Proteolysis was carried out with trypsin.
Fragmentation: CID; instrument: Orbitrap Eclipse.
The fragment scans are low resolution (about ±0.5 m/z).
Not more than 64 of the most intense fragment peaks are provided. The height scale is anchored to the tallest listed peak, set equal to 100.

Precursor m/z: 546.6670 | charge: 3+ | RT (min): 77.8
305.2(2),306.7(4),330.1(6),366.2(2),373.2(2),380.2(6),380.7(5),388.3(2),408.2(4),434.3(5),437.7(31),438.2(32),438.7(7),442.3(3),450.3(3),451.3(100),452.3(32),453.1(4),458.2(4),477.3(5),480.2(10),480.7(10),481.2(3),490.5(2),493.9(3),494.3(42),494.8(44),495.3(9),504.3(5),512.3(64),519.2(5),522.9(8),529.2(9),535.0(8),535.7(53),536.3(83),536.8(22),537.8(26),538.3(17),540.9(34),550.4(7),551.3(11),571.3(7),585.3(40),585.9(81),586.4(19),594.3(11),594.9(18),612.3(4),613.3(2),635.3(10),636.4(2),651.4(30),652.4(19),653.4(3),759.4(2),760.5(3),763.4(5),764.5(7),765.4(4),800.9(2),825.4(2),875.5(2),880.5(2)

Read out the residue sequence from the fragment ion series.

The precursor, m/z 546.6670 with charge state 3+, has neutral mass 1636.979 Da.

y fragments, read from the C-terminus, starting with one water and one proton (19.018):
y1 451.3: +432.3 = K(+304.21)
y2 550.4: +99.1 = V
y3 651.4: +101.0 = T
y4 764.5: +113.1 = L/I
Last y ion to MH+: 873.5 = a gap that may be H + K(+304.21), after taking off the terminal +304.21 (this step gives no order)

b ladder as read from the N-terminus, with a proton (1.007) as the base:
b1 442.3: +441.3 = H with the terminal +304.21
b3 612.3: +170.0 = a gap that may be A + V, or G + L/I (this step gives no order)
b4 759.4: +147.1 = F

From b 759.4, y 764.5 and the neutral mass: 115.1 = D

So far the sequence reads [TMTpro]-H[gap 170.0]FDLTVK[TMTpro], with masses in place of the unread parts. L = Leu or Ile.

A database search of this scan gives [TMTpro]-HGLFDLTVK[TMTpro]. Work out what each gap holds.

Gap 170.0 -> GL (170.106)
Its calculated mass is 1636.980 Da, and the precursor gives 1636.979.

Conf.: high
Assignments:
b4^2+: 380.2
y1-17: 434.3
b5^2+: 438.2
b1: 442.3
y1: 451.3
y1 13C: 452.3
b6^2+: 494.3
p-18^3+: 540.9
y2: 550.4
b8^2+ or b3-18: 594.3
b3: 612.3
b3 13C: 613.3
y3: 651.4
b4: 759.4
y4: 764.5
y4 13C: 765.4